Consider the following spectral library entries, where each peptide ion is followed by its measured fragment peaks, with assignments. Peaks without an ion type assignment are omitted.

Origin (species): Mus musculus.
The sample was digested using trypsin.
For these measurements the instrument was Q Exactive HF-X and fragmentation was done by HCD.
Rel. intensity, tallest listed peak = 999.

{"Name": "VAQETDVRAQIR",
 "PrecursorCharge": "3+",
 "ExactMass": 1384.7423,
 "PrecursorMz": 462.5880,
 "MZ": [143.118,171.113,175.119,200.103,258.109,371.738,479.774,535.288,544.295,599.323,599.814,608.325,643.844,941.515,1070.555],
 "I": [646,347,662,118,104,955,247,70,399,142,349,730,999,42,42],
 "annotation": ["a2","b2","y1","internal AQ","internal QE","y6^2+","y8^2+","y9-H2O^2+","y9^2+","y10-H2O^2+","y10-NH3^2+","y10^2+","y11^2+","y8-NH3","y9-NH3"]}
Reliability: 0.99